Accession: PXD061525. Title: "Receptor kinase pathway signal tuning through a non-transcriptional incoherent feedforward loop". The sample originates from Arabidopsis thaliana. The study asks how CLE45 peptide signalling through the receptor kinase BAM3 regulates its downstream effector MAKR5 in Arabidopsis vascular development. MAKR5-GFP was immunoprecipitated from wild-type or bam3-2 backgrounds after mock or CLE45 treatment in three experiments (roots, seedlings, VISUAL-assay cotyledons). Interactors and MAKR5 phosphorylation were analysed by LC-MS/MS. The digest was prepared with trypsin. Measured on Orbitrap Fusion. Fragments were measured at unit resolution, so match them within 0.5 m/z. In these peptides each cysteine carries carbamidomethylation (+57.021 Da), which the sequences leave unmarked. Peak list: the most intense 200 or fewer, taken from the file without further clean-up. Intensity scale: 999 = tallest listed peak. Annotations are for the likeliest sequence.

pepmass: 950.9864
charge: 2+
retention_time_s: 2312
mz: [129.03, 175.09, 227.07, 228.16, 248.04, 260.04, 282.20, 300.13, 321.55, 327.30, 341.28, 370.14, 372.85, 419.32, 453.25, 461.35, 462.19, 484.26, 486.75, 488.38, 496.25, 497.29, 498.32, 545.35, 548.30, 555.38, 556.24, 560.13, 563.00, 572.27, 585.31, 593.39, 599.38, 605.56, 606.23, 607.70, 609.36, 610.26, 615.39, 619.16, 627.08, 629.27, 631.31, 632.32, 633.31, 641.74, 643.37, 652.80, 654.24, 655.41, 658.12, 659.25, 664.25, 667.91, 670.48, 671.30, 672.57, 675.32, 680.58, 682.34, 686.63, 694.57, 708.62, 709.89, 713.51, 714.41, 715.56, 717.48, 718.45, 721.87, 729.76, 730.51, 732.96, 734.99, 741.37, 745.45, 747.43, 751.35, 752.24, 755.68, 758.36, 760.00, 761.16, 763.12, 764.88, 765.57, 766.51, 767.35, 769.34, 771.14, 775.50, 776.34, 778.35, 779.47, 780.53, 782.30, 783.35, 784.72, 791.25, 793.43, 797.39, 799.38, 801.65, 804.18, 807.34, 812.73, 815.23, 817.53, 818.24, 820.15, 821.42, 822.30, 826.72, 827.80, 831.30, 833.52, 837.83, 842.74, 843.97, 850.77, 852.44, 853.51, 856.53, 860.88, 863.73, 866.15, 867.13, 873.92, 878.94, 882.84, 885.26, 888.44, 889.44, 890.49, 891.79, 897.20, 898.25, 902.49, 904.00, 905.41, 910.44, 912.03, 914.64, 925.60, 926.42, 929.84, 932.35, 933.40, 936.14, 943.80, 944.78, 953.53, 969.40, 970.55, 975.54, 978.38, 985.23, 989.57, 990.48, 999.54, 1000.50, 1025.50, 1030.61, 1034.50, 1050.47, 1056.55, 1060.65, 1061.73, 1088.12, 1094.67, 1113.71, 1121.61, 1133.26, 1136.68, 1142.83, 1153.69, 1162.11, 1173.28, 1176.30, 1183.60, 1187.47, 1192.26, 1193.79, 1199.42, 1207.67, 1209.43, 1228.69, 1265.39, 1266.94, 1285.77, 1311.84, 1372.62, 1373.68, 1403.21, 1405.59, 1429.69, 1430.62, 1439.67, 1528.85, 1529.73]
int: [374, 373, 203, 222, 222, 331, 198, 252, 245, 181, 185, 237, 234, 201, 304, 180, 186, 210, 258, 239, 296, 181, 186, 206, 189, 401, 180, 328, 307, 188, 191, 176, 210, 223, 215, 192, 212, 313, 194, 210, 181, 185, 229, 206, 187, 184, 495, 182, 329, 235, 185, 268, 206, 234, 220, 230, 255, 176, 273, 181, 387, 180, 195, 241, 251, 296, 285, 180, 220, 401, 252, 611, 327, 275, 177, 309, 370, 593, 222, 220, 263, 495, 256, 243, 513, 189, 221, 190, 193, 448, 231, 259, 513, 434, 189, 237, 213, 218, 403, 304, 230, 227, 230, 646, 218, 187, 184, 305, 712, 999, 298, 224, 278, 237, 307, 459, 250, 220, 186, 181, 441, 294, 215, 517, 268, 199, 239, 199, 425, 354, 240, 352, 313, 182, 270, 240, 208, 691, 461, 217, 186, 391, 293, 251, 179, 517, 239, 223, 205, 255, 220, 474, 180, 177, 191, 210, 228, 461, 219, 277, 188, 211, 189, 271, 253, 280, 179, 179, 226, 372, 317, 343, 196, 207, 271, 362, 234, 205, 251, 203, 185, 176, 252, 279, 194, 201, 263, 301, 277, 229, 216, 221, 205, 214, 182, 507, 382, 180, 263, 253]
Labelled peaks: 175.09 y1 +R; 496.25 y4 +YAS; 609.36 y5 +I; 751.35 y7 +AA; 852.44 y8 +T; 989.57 y9 +H; 1228.69 y12 +PAA; 643.37 y13^2 +G; 1372.62 y14 +S; 1429.69 y15 +G; 1528.85 y16 +V; 764.88 y16^2; 260.04 b2 +VC; 752.24 y7 M+1; 853.51 y8 M+1; 990.48 y9 M+1; 1373.68 y14 M+1; 1430.62 y15 M+1; 1529.73 y16 M+1
Proposed sequence: VCIVGSGPAAHTAAIYASR (prob. 99%)
PTMs: only the fixed ones; Molecular formula: C82H133N25O25S; Calculated mass: 1899.9625 Da; Explained intensity: 12%; Bond coverage: 12 of 18; Precursor neutral mass: 1899.958 Da; Residues the ladder does not order: V1-C2, P8-A10, Y16-S18